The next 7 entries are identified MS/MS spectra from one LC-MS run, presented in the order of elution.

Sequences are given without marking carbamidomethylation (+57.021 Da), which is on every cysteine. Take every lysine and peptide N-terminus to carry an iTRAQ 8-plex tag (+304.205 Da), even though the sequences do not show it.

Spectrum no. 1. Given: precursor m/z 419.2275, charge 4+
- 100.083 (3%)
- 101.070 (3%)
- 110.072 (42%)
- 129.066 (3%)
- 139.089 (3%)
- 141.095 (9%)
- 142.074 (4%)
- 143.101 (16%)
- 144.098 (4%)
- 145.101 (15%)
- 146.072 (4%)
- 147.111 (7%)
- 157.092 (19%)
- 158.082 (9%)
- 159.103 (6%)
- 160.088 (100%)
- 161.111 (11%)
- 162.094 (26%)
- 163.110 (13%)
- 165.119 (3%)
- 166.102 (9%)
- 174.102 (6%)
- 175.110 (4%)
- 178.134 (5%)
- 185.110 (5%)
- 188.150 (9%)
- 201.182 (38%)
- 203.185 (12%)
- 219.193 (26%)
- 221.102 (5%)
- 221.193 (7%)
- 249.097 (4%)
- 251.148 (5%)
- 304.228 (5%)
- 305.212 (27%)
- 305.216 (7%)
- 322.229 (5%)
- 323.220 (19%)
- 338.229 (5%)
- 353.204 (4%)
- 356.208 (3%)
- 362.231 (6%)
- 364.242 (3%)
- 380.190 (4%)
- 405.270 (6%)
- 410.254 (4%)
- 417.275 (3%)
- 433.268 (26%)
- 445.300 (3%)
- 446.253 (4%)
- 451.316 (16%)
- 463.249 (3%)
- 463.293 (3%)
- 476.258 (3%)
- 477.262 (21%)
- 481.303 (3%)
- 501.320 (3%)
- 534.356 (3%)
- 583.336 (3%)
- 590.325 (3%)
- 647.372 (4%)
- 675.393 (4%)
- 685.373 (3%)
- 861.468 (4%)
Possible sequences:
  GDLGASSPSM(ox)K (good)
Monoisotopic mass: 1672.8915 Da
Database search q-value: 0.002
Peak assignments: 305.212 whole tag | 477.262 b2 | 451.316 y1 | 362.231 b1 | 647.372 b4 | 685.373 y3 | 534.356 y2-CH4SO | 590.325 y9-H2O²⁺

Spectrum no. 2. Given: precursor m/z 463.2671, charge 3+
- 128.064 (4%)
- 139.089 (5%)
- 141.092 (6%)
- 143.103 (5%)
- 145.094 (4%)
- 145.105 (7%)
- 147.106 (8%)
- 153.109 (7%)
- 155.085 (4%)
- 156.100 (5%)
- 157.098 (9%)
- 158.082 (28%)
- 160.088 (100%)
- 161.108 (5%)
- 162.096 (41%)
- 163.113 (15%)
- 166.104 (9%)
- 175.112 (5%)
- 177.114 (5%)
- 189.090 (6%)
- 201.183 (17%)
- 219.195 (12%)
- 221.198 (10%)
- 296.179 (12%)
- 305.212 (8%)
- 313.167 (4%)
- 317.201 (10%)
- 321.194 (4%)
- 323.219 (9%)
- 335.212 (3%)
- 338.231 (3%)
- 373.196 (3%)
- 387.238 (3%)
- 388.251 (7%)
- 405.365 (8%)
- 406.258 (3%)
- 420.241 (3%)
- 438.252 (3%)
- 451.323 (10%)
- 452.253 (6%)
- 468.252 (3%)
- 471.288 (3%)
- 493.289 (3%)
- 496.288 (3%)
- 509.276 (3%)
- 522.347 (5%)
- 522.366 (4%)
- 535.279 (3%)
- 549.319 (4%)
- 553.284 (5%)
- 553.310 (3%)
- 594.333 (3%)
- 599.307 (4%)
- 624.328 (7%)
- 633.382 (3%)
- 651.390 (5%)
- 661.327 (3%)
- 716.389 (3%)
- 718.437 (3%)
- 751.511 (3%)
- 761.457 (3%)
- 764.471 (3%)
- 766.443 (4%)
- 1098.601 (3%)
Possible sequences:
  M(ox)TALEAK (good)
Monoisotopic mass: 1386.8002 Da
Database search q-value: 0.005
Peak assignments: 317.201 y3-H2O²⁺ | 451.323 y1 | 305.212 whole tag | 624.328 b3 | 452.253 b1 | 522.347 y2 | 553.284 b2 | 651.390 y3 | 764.471 y4 | 535.279 b2-H2O | 633.382 y3-H2O

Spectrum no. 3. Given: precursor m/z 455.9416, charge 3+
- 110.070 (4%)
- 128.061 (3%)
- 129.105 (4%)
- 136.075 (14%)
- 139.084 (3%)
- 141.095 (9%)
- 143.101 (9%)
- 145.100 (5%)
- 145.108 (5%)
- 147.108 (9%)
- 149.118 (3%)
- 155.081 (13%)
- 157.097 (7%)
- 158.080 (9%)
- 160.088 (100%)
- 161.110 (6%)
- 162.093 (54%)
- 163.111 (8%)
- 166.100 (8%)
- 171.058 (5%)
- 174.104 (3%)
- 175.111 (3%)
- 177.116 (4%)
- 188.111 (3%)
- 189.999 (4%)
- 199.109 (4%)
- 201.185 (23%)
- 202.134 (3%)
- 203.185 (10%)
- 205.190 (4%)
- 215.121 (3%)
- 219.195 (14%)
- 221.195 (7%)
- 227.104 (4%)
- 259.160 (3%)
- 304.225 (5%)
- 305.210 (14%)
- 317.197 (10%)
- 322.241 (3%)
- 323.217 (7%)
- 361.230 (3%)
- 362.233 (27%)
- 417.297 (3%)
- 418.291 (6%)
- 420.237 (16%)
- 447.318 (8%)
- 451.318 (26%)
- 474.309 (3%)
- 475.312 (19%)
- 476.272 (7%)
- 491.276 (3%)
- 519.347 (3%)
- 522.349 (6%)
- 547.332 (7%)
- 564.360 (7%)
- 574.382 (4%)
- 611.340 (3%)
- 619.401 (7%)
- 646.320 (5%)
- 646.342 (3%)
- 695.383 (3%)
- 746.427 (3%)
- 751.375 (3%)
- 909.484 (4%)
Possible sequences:
  GLVPEDK (good)
Monoisotopic mass: 1364.8125 Da
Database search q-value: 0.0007
Peak assignments: 362.233 b1 | 451.318 y1 | 475.312 b2 | 305.210 whole tag | 447.318 a2 | 574.382 b3 | 695.383 y3

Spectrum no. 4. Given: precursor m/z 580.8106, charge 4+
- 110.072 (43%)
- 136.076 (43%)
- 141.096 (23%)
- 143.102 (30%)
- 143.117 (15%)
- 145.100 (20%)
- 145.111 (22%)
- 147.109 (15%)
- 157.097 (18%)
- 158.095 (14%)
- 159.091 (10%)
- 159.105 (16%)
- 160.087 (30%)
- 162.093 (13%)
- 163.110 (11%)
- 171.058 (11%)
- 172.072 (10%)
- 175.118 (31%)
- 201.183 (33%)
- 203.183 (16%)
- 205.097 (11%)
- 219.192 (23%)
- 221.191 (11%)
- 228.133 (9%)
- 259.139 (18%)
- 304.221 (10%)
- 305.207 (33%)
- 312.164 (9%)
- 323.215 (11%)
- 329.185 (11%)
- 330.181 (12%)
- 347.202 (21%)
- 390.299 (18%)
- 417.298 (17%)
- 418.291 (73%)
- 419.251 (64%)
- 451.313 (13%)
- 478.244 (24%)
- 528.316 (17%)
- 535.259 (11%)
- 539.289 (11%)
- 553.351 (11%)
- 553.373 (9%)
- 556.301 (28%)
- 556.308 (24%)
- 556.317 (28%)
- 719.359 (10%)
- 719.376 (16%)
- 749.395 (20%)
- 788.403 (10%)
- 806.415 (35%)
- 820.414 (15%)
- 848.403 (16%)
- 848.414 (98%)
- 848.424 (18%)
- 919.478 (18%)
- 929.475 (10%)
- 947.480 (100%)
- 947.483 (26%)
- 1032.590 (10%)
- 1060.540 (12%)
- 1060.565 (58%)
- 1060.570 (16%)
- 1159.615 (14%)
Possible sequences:
  NHYEVLVLGGGAGGITMATR (firm)
Monoisotopic mass: 2319.2312 Da
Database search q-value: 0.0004
Peak assignments: 419.251 b1 | 110.072 imm(H) | 136.076 imm(Y) | 806.415 y8 | 175.118 y1 | 556.317 b2 | 947.483 b5 | 478.244 y4 | 347.202 y3 | 749.395 y7 | 848.424 b4 | 259.139 y2-NH3 | 528.316 a2 | 719.376 b3 | 1060.570 b6 | 158.095 y1-NH3 | 330.181 y3-NH3 | 539.289 b2-NH3 | 929.475 b5-H2O | 172.072 GGG internal | 788.403 y8-H2O | 228.133 LGG internal

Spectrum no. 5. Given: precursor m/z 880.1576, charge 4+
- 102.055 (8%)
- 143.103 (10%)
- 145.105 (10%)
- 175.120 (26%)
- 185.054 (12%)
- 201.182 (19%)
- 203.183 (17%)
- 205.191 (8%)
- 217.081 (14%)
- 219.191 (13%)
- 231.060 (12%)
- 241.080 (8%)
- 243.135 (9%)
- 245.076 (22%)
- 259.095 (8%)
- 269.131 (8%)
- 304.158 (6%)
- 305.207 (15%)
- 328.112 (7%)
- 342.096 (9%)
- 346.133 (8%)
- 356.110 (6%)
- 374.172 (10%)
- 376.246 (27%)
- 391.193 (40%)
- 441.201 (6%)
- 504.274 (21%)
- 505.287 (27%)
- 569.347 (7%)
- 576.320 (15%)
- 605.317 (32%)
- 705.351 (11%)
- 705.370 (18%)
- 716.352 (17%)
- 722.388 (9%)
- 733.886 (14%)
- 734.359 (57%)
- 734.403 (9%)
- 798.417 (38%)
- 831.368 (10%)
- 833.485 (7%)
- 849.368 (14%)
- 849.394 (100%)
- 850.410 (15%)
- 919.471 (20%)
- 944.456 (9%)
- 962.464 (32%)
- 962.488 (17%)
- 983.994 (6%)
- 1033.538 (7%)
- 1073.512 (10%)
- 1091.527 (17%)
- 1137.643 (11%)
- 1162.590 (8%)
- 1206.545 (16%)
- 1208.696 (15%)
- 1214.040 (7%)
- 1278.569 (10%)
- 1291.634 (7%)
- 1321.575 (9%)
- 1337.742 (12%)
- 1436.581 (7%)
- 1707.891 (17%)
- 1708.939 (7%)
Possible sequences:
  AEAEKAEEELEEDDDDELDETLSER (firm)
Monoisotopic mass: 3516.6212 Da
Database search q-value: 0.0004
Peak assignments: 849.394 y7 | 734.359 y6 | 391.193 y3 | 798.417 b9²⁺ | 605.317 y5 | 376.246 b1 | 505.287 b2 | 175.120 y1 | 245.076 ED internal | 504.274 y4 | 919.471 b11²⁺ | 705.370 b4 | 1091.527 y9 | 962.488 y8 | 716.352 y6-H2O | 1206.545 y10 | 1208.696 b6 | 576.320 b3 | 733.886 b8²⁺ | 217.081 SE internal | 1337.742 b7 | 231.060 DD internal | 1137.643 b5 | 831.368 y7-H2O | 374.172 y3-NH3 | 1073.512 y9-H2O | 1278.569 b17²⁺ | 944.456 y8-H2O | 1321.575 y11 | 102.055 imm(E) | 569.347 b5²⁺ | 1708.939 b10 | 1214.040 b16²⁺ | 1436.581 y12 | 983.994 b12²⁺ | 304.158 y2

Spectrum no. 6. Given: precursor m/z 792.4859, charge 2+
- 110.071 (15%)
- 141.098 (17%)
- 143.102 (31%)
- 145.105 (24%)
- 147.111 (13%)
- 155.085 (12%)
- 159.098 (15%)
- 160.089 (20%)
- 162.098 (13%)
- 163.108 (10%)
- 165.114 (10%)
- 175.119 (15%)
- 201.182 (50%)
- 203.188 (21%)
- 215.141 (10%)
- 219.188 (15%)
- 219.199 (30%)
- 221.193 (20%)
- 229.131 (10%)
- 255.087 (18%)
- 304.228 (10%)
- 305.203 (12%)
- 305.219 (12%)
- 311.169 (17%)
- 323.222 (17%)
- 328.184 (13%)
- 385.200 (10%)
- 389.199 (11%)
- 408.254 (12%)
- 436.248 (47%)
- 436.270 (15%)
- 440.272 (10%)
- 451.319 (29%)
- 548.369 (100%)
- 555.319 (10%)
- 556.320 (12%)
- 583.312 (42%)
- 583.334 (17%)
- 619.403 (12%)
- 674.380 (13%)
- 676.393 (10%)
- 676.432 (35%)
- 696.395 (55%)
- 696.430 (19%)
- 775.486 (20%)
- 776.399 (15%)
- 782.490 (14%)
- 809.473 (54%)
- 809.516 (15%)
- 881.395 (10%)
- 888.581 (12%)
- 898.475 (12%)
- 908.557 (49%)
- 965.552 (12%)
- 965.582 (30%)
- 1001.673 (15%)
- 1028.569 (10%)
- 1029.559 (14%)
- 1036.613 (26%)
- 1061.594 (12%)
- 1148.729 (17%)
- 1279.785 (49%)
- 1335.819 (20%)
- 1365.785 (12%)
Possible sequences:
  MFLLVGAPK (firm)
Monoisotopic mass: 1582.9730 Da
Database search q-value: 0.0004
Peak assignments: 548.369 y2 | 696.395 b3 | 908.557 b5 | 436.248 b1 | 583.312 b2 | 676.432 y4 | 965.582 b6 | 451.319 y1 | 1036.613 b7 | 775.486 y5 | 1148.729 y8 | 1001.673 y7 | 408.254 a1 | 619.403 y3 | 888.581 y6 | 555.319 a2

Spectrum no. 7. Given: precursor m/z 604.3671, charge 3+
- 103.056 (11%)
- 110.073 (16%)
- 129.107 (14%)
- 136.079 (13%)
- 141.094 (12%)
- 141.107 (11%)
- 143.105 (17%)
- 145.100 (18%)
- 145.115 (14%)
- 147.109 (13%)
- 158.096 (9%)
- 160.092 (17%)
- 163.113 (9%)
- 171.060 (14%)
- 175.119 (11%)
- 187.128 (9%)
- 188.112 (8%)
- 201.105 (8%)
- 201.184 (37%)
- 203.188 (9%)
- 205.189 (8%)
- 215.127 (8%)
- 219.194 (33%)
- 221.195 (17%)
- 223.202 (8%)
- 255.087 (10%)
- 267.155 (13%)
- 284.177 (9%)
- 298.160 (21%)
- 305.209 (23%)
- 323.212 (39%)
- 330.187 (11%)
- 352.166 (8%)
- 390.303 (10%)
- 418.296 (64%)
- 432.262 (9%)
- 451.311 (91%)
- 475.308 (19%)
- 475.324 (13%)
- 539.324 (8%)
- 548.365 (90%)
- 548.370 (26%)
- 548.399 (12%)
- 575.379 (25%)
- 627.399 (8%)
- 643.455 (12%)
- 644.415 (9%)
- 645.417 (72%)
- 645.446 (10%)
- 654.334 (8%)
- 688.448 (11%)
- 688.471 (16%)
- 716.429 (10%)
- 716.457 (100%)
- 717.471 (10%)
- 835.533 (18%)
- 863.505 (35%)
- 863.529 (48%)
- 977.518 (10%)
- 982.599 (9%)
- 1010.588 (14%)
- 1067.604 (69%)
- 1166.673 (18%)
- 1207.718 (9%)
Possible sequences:
  IGQLFFGVPPK (firm)
Monoisotopic mass: 1810.0967 Da
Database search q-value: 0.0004
Peak assignments: 716.457 b4 | 451.311 y1 | 645.417 y3 | 1067.604 b7 | 418.296 b1 | 863.529 b5 | 323.212 y3²⁺ | 548.370 y2 | 575.379 a3 | 305.209 whole tag | 1166.673 b8 | 1010.588 b6 | 475.324 b2 | 390.303 a1 | 982.599 a6

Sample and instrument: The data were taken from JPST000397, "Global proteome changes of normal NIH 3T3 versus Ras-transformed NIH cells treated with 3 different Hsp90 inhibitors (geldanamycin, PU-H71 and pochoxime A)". The biological material was derived from Mus musculus. Cell pellets after 24 h inhibitor or DMSO treatment; tryptic digestion, iTRAQ 8-plex labelling, peptide fractionation, LC-MS/MS on TripleTOF 5600, quantification with ProteinPilot. The sample: material: cultured fibroblast cells; time: 24 h treatment; medium: DMEM with 10% fetal bovine serum; mixed in run: normal NIH-3T3 and Ras-transformed NIH-3T3 cells treated with vehicle (DMSO), geldanamycin, PU-H71 or pochoxime A. Enzyme used for proteolysis: trypsin. The measurements were made on TripleTOF 5600.